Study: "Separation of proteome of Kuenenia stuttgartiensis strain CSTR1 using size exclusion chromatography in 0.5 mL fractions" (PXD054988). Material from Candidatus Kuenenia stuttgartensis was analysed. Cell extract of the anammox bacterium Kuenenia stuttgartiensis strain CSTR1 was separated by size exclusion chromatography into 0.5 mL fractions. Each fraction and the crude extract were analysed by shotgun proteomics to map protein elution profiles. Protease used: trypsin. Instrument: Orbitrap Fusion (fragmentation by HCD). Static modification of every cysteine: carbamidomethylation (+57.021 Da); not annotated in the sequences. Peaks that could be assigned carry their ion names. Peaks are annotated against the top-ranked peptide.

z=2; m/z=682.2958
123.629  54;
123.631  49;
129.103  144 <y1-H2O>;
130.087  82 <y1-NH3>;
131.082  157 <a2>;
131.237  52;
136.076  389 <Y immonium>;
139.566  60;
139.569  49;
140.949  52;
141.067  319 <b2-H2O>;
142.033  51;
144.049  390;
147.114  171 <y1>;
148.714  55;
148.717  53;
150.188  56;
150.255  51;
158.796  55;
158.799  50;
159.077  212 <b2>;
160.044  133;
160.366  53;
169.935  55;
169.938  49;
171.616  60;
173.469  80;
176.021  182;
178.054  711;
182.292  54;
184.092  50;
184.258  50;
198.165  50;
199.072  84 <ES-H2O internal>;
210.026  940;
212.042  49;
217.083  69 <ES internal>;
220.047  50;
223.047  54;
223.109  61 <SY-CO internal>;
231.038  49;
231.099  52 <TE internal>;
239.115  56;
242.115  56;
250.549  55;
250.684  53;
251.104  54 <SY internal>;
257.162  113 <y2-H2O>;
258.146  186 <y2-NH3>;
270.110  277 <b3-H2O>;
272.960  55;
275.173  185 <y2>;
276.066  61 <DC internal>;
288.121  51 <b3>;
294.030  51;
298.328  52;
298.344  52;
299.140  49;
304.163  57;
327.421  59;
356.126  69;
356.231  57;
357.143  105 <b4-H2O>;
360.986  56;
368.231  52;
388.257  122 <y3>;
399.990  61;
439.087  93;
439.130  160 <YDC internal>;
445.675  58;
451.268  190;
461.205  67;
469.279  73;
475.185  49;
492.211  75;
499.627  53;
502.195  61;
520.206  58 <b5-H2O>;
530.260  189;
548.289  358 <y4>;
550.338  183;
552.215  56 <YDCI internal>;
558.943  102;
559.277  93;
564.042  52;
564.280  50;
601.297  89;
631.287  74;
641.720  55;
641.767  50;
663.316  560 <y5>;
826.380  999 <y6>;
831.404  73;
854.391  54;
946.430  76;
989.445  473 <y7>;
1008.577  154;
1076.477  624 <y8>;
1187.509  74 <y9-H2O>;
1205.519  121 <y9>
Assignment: GTESYYDCIQK (prob. 99%)
Molecular formula: C58H86N14O22S; Intensity explained: 49%; Observed mass: 1362.577 Da; Peptide ends: one end was not made by the enzyme; Residues the ladder does not order: G1-T2